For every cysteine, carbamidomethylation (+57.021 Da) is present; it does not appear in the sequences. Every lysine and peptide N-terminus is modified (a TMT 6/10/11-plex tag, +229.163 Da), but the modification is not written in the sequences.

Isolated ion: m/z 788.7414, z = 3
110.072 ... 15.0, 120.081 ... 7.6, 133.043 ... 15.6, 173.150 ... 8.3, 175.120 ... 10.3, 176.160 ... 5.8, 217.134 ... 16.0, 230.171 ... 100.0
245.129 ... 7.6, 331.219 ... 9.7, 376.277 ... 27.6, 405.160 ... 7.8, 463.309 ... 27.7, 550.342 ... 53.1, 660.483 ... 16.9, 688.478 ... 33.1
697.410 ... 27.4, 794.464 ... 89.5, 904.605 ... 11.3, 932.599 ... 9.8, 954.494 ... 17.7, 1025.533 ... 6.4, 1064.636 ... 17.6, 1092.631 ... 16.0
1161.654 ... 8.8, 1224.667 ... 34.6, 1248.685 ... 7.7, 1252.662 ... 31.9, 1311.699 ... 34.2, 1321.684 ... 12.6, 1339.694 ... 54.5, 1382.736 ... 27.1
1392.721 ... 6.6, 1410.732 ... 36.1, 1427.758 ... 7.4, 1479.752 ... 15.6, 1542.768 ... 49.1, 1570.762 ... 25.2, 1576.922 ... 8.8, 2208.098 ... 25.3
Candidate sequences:
#1 TKPFCCSACPFSSK 99%
Error: -0.9 ppm | Share of listed intensity explained: 88% | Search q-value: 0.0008
Ion assignments:
* 230.171 = intact tag
* 794.464 = y(5)
* 1339.694 = b(7)
* 550.342 = y(3)
* 1542.768 = a(9)
* 1410.732 = b(8)
* 1224.667 = a(6)
* 1311.699 = a(7)
* 688.478 = b(2)
* 1252.662 = b(6)
* 463.309 = y(2)
* 376.277 = y(1)
* 697.410 = y(4)
* 1382.736 = a(8)
* 1570.762 = b(9)
* 954.494 = y(6)
* 1064.636 = a(5)
* 660.483 = a(2)
* 1092.631 = b(5)
* 217.134 = int(PF-28)
* 133.043 = immonium C(cam)
* 1321.684 = b(7)-18
* 904.605 = a(4)
* 932.599 = b(4)
* 331.219 = b(1)
* 405.160 = int(PFC)
* 245.129 = int(PF)
* 120.081 = immonium F
* 1392.721 = b(8)-18
* 1025.533 = y(7)

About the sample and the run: Derived from Homo sapiens. Sample details: strain: iPSC line with NKX2-1 GFP and SFTPC tdTomato reporters; material: iPSC-derived alveolar epithelial type 2 cells; genotype: doxycycline-inducible KRAS G12D in AAVS1; extract: whole proteome; tmt mix: doxycycline vs vehicle. Cleaved with trypsin. Instrument of acquisition: Q Exactive HF-X. Note that fragments of known charge are reported as if singly charged.